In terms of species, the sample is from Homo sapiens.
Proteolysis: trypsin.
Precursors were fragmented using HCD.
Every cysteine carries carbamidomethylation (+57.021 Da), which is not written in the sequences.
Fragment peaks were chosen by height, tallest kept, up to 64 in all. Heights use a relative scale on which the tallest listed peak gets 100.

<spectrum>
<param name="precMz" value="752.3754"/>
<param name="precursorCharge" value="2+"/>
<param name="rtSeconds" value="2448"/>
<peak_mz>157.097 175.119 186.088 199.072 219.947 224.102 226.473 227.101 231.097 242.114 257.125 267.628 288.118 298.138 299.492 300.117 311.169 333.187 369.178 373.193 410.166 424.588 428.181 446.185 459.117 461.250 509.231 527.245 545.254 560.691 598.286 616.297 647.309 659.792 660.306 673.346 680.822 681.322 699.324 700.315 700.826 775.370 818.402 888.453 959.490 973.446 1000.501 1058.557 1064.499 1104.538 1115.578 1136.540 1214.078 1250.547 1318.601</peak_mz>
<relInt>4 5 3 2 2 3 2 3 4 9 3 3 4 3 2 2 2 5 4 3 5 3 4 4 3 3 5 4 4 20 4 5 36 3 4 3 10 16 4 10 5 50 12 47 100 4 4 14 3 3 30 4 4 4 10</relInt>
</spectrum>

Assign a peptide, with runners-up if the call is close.
ASTEGVAIQGQ[Deamidated]QGTR
Estimated confidence: strong
Not ruled out: ASTEGVAIQGQQ[Deamidated]GTR (very weak)
These differ only in where the modification sits.

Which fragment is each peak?
ion	m/z
GV internal	157.097
y1	175.119
QG internal	186.088
TE internal	231.097
b3-H2O	242.114
TEG internal	288.118
y3	333.187
b5-H2O	428.181
b5	446.185
y4	461.250
b6-H2O	527.245
b6	545.254
b7-H2O	598.286
b7	616.297
y6	647.309
y13++	673.346
y7	775.370
y8	888.453
y9	959.490
y10	1058.557
y11	1115.578

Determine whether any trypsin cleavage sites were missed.
It has none.

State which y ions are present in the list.
y1, y3, y4, y6, y7, y8, y9, y10, y11 and y13.

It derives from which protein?
Nuclear pore complex protein Nup205 (NUP205, Q92621), residues 70 to 84.